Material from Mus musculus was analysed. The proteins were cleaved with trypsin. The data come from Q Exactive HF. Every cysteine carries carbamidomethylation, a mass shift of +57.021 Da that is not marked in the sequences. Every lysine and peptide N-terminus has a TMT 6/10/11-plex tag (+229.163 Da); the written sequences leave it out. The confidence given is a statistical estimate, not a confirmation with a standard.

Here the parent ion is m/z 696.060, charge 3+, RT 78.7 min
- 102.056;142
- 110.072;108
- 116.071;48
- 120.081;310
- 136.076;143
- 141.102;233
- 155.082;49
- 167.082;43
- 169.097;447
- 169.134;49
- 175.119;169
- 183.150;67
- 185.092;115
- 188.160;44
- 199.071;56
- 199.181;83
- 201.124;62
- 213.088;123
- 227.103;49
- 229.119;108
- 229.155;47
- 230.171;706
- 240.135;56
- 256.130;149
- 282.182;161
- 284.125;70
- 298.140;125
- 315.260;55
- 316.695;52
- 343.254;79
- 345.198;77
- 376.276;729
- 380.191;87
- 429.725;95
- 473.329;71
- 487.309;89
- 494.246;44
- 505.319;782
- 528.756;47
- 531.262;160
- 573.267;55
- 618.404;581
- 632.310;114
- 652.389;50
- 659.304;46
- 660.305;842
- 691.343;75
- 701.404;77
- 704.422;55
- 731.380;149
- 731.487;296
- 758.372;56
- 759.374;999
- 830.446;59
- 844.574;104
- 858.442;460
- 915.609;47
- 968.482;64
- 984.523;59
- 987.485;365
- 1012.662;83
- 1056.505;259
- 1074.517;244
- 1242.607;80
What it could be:
- DGEEVVESPALLLEK, very likely
Mods: only the fixed ones; Formula: C87[13C]8H158N18[15N]2O31; Share of listed intensity explained: 77%; Backbone bonds with an ion: 13 of 14; Precursor neutral mass: 2085.158 Da
Peak assignments: y1+ +K = 376.28, y2+ +E = 505.32, y3+ +L = 618.40, y4+ +L = 731.49, y5+ +L = 844.57, y6+ +A = 915.61, y7+ +P = 1012.66, b1+ +D = 345.20, b3+ +GE = 531.26, b4+ +E = 660.31, b5+ +V = 759.37, b6+ +V = 858.44, b7+ +E = 987.49, b8+ +S = 1074.52, b10+ +PA = 1242.61, y2-H2O+ = 487.31, b8-H2O+ = 1056.51, a4+ = 632.31, a5+ = 731.38, a6+ = 830.45, PA-CO internal = 141.10, SP-H2O internal = 167.08, PA internal = 169.10, SP internal = 185.09, EV-CO internal = 201.12, EV internal = 229.12, SPA internal = 256.13, PAL internal = 282.18, E immonium = 102.06, cleaved tag = 230.17